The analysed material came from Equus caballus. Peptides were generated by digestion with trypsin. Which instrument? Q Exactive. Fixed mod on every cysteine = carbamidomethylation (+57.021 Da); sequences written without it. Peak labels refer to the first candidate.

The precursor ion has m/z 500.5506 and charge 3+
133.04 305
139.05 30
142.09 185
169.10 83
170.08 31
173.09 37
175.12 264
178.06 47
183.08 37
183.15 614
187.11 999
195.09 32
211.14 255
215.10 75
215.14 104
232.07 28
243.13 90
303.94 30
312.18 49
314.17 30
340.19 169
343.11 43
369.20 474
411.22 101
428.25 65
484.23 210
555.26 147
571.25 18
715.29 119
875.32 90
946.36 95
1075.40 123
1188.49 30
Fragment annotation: {"y1+ +R": 175.12, "y2+ +H": 312.18, "y3+ +G": 369.20, "y4+ +D": 484.23, "y5+ +A": 555.26, "y6+ +C": 715.29, "y7+ +C": 875.32, "y8+ +A": 946.36, "y9+ +E": 1075.40, "b2+ +DV": 215.10, "a2+": 187.11, "int(PL-CO)": 183.15, "int(GH)": 195.09, "int(PL)": 211.14, "int(LE-CO)": 215.14, "int(AC)": 232.07, "int(LE)": 243.13, "int(LEA)": 314.17, "int(PLE)": 340.19, "int(PLEA)": 411.22, "int(PLEAC)": 571.25, "imm(C(cam))": 133.04}
Candidate: DVPLEACCADGHR
Confidence: 0.99
Modifications: only the fixed ones | Formula: C59H94N20O22S2 | Theoretical neutral mass: 1498.6293 Da | Matched intensity: 88% | Cleavages seen: 10 of 12 | Protein: Fibulin-1 (FBLN1, A0A3Q2GXX5) | Residues: 29-41 | Stretches of unproven order: D1-V2, P3-L4